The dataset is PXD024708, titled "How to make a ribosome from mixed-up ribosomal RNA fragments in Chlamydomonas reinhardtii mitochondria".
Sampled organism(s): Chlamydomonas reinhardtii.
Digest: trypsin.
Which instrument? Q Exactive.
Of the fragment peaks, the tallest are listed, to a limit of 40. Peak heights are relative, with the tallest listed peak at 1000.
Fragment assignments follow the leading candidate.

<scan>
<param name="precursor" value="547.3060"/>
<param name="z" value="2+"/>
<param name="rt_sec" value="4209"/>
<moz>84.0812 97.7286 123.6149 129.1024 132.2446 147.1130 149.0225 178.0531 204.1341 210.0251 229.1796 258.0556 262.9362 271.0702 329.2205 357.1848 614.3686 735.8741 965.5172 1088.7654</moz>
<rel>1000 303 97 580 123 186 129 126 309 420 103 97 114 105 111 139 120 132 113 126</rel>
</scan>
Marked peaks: y1 (147.1130); y2 (204.1341); y8 (965.5172); y1-H2O (129.1024); a3 (329.2205); imm(K-NH3) (84.0812)
Call: KEVAWYLGK
P(correct): 0.90
Theoretical neutral mass: 1092.5968 Da; Precursor mass error: +0.6 ppm; Share of listed intensity explained: 52%; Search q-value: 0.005; Source protein: Uncharacterized protein (CHLRE_10g459250v5, A8I0Y2); Order not shown by the fragments: E2-L7